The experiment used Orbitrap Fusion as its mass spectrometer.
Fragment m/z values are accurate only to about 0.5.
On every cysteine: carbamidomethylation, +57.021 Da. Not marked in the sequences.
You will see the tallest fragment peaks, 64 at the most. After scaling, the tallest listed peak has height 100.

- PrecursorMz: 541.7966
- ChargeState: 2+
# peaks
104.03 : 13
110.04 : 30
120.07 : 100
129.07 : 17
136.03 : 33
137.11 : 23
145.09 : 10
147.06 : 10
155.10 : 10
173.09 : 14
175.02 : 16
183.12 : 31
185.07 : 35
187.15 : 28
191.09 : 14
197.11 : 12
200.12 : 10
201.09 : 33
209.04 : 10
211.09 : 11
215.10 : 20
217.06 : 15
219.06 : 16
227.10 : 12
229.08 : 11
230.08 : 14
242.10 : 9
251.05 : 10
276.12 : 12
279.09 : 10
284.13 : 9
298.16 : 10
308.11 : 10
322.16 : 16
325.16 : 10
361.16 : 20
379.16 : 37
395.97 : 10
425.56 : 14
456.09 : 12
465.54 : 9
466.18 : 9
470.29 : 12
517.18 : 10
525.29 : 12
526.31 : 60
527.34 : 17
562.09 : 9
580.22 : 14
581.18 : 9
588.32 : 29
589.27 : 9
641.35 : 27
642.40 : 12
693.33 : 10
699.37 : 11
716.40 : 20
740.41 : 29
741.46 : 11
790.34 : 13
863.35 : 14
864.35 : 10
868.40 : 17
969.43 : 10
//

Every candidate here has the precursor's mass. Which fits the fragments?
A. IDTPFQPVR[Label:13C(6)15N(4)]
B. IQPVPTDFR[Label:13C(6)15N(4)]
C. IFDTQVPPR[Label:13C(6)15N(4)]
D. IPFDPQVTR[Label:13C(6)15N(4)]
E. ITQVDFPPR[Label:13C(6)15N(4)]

Answer: E
Matched b and y ions per candidate: 4 for A, 3 for B, 3 for C, 3 for D and 8 for E.

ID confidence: very strong
Peak labels: 185.07 y1, 379.16 y3, 526.31 y4, 641.35 y5, 740.41 y6, 868.40 y7, 969.43 y8, 215.10 b2, 361.16 y3-H2O, 197.11 b2-H2O, 325.16 b3-H2O, 187.15 a2, 120.07 immonium F, 527.34 y4 13C, 642.40 y5 13C, 741.46 y6 13C